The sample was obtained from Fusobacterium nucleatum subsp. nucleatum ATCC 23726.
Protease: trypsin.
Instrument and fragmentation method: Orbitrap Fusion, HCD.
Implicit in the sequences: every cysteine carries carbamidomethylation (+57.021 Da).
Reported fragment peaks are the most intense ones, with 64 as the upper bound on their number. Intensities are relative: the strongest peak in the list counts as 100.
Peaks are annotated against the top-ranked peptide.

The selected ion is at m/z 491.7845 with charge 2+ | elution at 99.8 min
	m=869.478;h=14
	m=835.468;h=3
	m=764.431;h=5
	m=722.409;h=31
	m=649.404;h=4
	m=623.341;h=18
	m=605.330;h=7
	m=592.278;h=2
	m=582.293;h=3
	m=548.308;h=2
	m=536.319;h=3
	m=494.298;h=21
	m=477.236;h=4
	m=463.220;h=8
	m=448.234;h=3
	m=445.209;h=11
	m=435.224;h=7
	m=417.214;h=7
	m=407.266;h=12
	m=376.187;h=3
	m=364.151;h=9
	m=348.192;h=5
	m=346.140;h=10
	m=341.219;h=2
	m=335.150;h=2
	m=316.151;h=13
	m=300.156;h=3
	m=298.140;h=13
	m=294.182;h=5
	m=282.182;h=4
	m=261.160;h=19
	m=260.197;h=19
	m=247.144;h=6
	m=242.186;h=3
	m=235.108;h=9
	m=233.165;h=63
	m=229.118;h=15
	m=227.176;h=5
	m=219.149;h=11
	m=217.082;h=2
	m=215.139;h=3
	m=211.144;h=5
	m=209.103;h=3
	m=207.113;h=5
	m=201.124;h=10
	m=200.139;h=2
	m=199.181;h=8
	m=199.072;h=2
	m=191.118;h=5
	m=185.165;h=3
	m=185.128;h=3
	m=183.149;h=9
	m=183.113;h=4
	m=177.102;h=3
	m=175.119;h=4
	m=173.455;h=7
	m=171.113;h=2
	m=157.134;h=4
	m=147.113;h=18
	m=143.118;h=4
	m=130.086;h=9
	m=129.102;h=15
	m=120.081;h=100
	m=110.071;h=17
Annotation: 147.113 is y1 | 260.197 is y2 | 407.266 is y3 | 494.298 is y4 | 623.341 is y5 | 722.409 is y6 | 869.478 is y7 | 261.160 is b2 | 129.102 is y1-H2O | 130.086 is y1-NH3 | 242.186 is y2-H2O | 605.330 is y5-H2O | 233.165 is a2 | 199.072 is int ES-H2O | 201.124 is int VE-CO | 207.113 is int SF-CO | 217.082 is int ES | 219.149 is int FV-CO | 229.118 is int VE | 235.108 is int SF | 247.144 is int FV | 298.140 is int VES-H2O | 316.151 is int VES | 346.140 is int ESF-H2O | 348.192 is int SFL | 364.151 is int ESF | 376.187 is int FVE | 463.220 is int FVES | 477.236 is int ESFL | 120.081 is imm. F
Assignment: LFVESFLK (prob. 0.99)
Chemical formula: C49H75N9O12
Theoretical neutral mass: 981.5535 Da
Mass error: +0.9 ppm
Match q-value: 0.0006
Protein: Uncharacterized protein (HMPREF0397_1321, D5RDN6)
Position in protein: 458-465
Residues the ladder does not order: none